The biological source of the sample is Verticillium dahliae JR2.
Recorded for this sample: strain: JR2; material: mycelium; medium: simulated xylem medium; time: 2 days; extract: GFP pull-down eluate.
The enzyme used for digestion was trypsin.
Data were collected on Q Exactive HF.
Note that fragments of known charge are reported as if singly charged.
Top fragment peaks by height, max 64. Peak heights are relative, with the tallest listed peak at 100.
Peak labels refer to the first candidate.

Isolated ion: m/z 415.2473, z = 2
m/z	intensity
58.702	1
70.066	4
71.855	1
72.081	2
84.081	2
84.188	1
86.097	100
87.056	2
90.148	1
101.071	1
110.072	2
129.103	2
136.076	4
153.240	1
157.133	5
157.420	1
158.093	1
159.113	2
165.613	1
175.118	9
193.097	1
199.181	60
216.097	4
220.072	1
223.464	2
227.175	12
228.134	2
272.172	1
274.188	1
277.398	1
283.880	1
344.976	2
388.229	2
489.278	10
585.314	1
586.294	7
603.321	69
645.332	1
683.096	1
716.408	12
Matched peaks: y(1) = 175.118, y(2) = 274.188, y(3) = 388.229, y(4) = 489.278, y(5) = 603.321, y(6) = 716.408, b(2) = 227.175, y(1)-NH3 = 158.093, y(5)-H2O = 585.314, y(5)-NH3 = 586.294, a(2) = 199.181, internal NT = 216.097, internal LN = 228.134, immonium V = 72.081, immonium L/I = 86.097, immonium N = 87.056
Candidate: LLNTNVR
Certainty: confident
Mass error: -2.1 ppm
From protein: 40S ribosomal protein S18 (BJF96_g1810, A0A2J8EQ20)
Residues: 17-23